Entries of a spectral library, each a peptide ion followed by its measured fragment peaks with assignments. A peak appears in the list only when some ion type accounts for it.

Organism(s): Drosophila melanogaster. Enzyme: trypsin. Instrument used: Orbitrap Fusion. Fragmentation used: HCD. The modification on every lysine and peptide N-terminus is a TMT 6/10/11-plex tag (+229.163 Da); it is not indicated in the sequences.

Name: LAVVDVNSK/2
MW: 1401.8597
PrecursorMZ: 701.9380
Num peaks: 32
171.11 24 int AV
230.17 999 tag ion
314.17 16 int VVD
315.26 282 a1
343.25 488 b1
376.27 230 y1
385.21 27 int AVVD
386.30 95 a2
414.29 643 b2
445.30 16 y2-18
463.31 218 y2
485.36 110 a3
513.36 540 b3
560.32 31 y3-17
577.35 292 y3
584.43 29 a4
612.43 212 b4
659.39 19 y4-17
676.42 489 y4
692.93 47 precursor-18(2+)
693.42 66 precursor-17(2+)
727.45 636 b5
774.42 24 y5-17
791.44 350 y5
798.53 25 a6
826.52 142 b6
873.49 19 y6-17
890.51 372 y6
940.57 102 b7
989.58 198 y7
1027.60 40 b8
1060.62 315 y8
Confidence: 99%